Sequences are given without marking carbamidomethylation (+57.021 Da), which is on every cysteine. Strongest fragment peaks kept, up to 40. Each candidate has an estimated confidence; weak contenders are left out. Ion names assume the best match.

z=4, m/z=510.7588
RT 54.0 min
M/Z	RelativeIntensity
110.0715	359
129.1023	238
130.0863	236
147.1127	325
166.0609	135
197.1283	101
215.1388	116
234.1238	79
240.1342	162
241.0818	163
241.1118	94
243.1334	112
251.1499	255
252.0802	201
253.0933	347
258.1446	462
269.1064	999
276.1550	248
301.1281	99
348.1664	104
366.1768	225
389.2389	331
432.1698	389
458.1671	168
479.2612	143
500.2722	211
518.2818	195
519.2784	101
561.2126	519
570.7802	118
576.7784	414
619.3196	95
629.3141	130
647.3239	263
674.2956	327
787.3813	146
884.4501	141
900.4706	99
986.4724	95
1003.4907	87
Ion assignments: y1 (147.11) | y2 (276.16) | y3 (389.24) | y4 (518.28) | y5 (647.32) | y8 (1003.49) | y9^2 (570.78) | b2 (269.11) | b3 (432.17) | b4 (561.21) | b5 (674.30) | b6 (787.38) | b7 (900.47) | b9^2 (576.78) | y1-H2O (129.10) | y1-NH3 (130.09) | y2-H2O (258.14) | y4-H2O (500.27) | y5-H2O (629.31) | y8-NH3 (986.47) | a2 (241.11) | internal-EI-CO (215.14) | internal-EI (243.13) | internal-IH (251.15) | internal-HD (253.09) | internal-HY (301.13) | internal-IHD (366.18) | internal-LIHD (479.26) | internal-YEIL (519.28) | immonium H (110.07)
Peptide call: MHYEILIHDLQEEIEK
Assignment confidence: 99%
PTMs: none; Theoretical neutral mass: 2039.0034 Da; Error: +1.3 ppm; Taxon: Homo sapiens; Precursor neutral mass: 2039.006 Da

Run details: Sample: Homo sapiens. Digestion protease: trypsin. Acquired with HCD fragmentation.